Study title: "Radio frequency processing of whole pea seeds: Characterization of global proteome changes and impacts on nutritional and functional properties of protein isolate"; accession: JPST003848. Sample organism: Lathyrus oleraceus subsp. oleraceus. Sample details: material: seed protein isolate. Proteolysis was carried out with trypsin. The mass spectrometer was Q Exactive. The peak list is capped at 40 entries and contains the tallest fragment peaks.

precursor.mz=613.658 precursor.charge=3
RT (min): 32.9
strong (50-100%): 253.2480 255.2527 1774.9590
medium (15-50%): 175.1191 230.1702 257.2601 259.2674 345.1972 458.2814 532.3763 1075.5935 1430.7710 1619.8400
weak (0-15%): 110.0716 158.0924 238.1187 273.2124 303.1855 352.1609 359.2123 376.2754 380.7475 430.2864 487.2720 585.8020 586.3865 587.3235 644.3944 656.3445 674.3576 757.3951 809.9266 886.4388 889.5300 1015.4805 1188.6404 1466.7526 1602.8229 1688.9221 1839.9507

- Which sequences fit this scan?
  * [TMT6plex]-DIESM[Oxidation]EEVEK[TMT6plex]R (confidence 99%)

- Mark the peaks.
  175.1191 -> y1+, 532.3763 -> y2+, 380.7475 -> y4++, 889.5300 -> y5+, 345.1972 -> b1+, 458.2814 -> b2+, 587.3235 -> b3+, 674.3576 -> b4+, 158.0924 -> y1-NH3+, 644.3944 -> y3-NH3+, 1188.6404 -> y8-CH4SO+, 1430.7710 -> y10-CH4SO+, 656.3445 -> b4-H2O+, 757.3951 -> b5-CH4SO+, 886.4388 -> b6-CH4SO+, 1015.4805 -> b7-CH4SO+, 430.2864 -> a2+, 230.1702 -> cleaved tag